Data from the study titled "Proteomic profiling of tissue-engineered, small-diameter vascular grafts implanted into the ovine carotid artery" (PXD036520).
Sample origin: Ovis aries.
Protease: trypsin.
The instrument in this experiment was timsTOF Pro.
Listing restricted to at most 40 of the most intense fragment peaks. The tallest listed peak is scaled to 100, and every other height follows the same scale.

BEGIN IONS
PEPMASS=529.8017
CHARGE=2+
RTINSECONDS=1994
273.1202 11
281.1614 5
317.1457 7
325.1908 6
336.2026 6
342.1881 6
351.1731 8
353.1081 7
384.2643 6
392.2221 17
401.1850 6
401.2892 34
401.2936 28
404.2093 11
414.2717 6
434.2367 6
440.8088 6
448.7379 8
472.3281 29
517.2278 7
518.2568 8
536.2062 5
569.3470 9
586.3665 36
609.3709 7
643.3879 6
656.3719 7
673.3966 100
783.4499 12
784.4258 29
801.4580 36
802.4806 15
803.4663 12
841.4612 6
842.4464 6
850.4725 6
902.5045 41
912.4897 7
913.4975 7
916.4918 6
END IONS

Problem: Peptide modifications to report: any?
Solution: Affirmative: carbamylation on the N-terminus.

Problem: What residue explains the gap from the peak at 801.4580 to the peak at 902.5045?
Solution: Subtraction gives 101.0465, which matches the residue mass of threonine (T) (101.0477).

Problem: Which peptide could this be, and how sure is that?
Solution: [+43.0058]-LTQSNAILR
Certainty: 0.90

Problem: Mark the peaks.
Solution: [(401.2892, "y3"), (472.3281, "y4"), (586.3665, "y5"), (673.3966, "y6"), (801.4580, "y7"), (902.5045, "y8"), (384.2643, "y3-NH3"), (569.3470, "y5-NH3"), (656.3719, "y6-NH3"), (783.4499, "y7-H2O"), (784.4258, "y7-NH3"), (392.2221, "y7-H2O++"), (273.1202, "int SNA"), (317.1457, "int TQS")]

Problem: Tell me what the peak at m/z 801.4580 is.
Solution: Identity of m/z 801.4580: y7 - the last 7 residues (QSNAILR), charge 1+.

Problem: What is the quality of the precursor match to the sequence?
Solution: We calculate m/z 529.8013, so the error is +0.8 ppm.

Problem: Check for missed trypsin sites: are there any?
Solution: Zero.

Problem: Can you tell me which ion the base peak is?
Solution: mz=673.3966; ion=y6; description=the last 6 residues (SNAILR), charge 1+